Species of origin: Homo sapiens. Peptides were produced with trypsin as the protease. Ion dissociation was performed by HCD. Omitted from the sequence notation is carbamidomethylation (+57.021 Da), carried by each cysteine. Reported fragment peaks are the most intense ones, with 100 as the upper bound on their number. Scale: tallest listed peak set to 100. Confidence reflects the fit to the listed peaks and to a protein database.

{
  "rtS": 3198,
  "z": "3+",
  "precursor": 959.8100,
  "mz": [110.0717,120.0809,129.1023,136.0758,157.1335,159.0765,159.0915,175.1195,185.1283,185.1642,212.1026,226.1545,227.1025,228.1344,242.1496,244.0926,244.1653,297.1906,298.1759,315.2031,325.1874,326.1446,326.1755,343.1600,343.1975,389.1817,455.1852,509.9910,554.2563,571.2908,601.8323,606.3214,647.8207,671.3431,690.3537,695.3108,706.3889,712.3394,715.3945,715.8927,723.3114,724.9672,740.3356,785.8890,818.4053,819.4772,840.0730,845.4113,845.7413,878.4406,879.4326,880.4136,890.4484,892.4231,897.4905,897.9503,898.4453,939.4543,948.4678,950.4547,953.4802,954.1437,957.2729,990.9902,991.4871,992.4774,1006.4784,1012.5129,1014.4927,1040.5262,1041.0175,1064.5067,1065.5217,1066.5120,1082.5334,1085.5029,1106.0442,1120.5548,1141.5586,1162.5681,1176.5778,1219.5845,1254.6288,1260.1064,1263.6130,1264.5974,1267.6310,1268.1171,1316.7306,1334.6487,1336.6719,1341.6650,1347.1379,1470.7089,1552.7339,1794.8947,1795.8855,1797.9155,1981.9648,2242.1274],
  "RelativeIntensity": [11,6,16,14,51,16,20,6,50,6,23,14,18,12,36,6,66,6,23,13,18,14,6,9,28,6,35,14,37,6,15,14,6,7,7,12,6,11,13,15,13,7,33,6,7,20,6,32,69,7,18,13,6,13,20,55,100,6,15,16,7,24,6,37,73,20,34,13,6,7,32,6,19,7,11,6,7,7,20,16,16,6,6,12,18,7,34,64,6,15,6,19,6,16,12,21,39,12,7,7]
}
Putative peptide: ALGTPNNEVWPEVESLQ[Deamidated]DYKNTFPK
Certainty: high
Also possible: none
Modified residues: deamidation on Q17; Precursor mass error: +7.4 ppm; Explained intensity: 56%; Organism: Homo sapiens; Order not fixed by the main ion series: A1-L2, N7-E8, P11-V13, Y19-K20, N21-F23, P24-K25
Fragment annotation: y2 (244.1653) | y5 (606.3214) | y7 (897.4905) | y8 (1012.5129) | y9 (1141.5586) | y9++ (571.2908) | y10 (1254.6288) | y11 (1341.6650) | y11++ (671.3431) | y12 (1470.7089) | y15 (1795.8855) | y15++ (898.4453) | y16 (1981.9648) | y16++ (991.4871) | y17++ (1041.0175) | y19++ (1162.5681) | y20++ (1219.5845) | y21++ (1268.1171) | y23++ (1347.1379) | b2 (185.1283) | b3 (242.1496) | b4 (343.1975) | b10 (1082.5334) | y1-H2O (129.1023) | y2-H2O (226.1545) | y13-NH3 (1552.7339) | b4-H2O (325.1874) | b9-H2O (878.4406) | b9-NH3 (879.4326) | b10-H2O (1064.5067) | a2 (157.1335) | a4 (315.2031) | precursor-NH3+++ (954.1437) | GT internal (159.0765) | PN internal (212.1026) | PE internal (227.1025) | NE internal (244.0926) | PNN internal (326.1446) | NEV internal (343.1600) | PNNEV internal (554.2563) | PNNEVW internal (740.3356) | F immonium (120.0809) | Y immonium (136.0758) | W immonium (159.0915)